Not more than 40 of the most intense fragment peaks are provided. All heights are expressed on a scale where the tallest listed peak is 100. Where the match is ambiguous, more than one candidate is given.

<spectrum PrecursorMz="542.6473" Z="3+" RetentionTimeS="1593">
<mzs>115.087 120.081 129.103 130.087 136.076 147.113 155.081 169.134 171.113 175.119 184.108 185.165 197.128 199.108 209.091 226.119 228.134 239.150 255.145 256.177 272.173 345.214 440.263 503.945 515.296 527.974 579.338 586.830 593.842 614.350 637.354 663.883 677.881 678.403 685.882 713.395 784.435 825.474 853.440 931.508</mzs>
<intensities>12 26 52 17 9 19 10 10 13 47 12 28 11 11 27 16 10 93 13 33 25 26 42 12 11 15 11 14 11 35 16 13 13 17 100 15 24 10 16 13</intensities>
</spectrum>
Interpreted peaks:
| m/z | ion |
|---|---|
| 175.12 | y1 +R |
| 272.17 | y2 +P |
| 440.26 | y4 +PA |
| 586.83 | y11 2+ |
| 637.35 | y12 2+ +T |
| 685.88 | y13 2+ +P |
| 256.18 | b2 +VR |
| 713.40 | b7 |
| 784.44 | b8 +A |
| 931.51 | b9 +F |
| 593.84 | b11 2+ +VR |
| 677.88 | b13 2+ +PA |
| 255.15 | y2-NH3 |
| 579.34 | y5-NH3 |
| 678.40 | y6-NH3 |
| 825.47 | y7-NH3 |
| 239.15 | b2-NH3 |
| 171.11 | internal PT-CO |
| 199.11 | internal PT |
| 120.08 | immonium F |
Ranking:
- VRPTTSAAFVRPAPR [0.99]
Molecular formula: C72H120N24O19 | Calculated mass: 1624.9162 Da | Error: +2.4 ppm | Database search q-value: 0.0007 | Species: Streptomyces peucetius | Neutral mass: 1624.920 Da | Residues whose order the peaks leave open: V1-R2, T5-A7, V10-R11, P12-A13

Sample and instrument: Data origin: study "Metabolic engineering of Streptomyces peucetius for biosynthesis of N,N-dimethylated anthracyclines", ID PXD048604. The sample under study is from Streptomyces peucetius subsp. caesius. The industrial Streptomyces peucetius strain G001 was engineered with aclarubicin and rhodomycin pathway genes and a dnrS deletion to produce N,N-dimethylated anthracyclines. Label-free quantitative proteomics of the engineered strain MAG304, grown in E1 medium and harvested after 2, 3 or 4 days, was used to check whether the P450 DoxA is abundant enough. Protease for the digest: trypsin. These are HCD spectra acquired on Q Exactive HF.